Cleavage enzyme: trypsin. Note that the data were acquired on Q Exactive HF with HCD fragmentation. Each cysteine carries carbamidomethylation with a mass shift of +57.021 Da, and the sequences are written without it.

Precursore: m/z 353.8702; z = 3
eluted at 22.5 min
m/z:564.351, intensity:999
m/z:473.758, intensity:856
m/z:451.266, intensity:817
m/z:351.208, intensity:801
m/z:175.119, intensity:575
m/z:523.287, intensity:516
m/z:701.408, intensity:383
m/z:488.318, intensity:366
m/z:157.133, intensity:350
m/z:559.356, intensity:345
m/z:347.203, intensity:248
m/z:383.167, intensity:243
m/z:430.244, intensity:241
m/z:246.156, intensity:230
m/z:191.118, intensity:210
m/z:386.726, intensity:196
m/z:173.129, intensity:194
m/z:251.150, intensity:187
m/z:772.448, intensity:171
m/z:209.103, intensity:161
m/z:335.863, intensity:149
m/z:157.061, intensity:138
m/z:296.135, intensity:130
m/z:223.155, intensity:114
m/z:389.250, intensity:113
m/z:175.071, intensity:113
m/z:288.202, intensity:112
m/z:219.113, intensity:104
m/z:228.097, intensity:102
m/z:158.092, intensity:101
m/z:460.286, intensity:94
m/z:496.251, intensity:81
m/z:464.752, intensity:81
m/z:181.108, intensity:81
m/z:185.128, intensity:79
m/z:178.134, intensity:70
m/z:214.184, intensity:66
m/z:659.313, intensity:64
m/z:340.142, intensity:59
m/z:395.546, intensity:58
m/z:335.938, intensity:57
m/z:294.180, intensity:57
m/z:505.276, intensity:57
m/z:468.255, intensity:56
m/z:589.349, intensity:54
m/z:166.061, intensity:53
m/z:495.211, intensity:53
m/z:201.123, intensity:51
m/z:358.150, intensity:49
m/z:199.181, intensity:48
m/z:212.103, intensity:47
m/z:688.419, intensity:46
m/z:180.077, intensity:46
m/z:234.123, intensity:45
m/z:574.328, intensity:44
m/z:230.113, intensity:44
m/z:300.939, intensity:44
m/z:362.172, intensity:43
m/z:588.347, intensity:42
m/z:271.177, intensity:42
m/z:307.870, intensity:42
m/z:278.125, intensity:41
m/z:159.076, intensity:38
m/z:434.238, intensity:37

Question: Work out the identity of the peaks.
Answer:
157.061,internal SS-H2O
158.092,y1-NH3
159.076,internal SA
173.129,a2
175.071,internal SS
175.119,y1
181.108,internal AH-CO
201.123,b2
209.103,internal AH
223.155,internal HI-CO
251.150,internal HI
271.177,y2-NH3
278.125,internal SAH-H2O
288.202,y2
296.135,internal SAH
351.208,y5^2
383.167,internal SSAH
386.726,y6^2
430.244,y7^2
434.238,y3-NH3
451.266,y3
464.752,y8-H2O^2
468.255,a5
473.758,y8^2
496.251,b5
564.351,y4
701.408,y5
772.448,y6

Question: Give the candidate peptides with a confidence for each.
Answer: LSSAHIYLR
Confidence: 99%

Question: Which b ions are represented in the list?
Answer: b2 and b5.

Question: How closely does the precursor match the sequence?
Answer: Theory gives m/z 353.8697; the error is then +1.4 ppm.

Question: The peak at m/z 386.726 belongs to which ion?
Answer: That peak, m/z 386.726, is y6^2: the last 6 residues (AHIYLR), charge 2+.

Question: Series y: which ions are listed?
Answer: y1, y2, y3, y4, y5, y6, y7 and y8.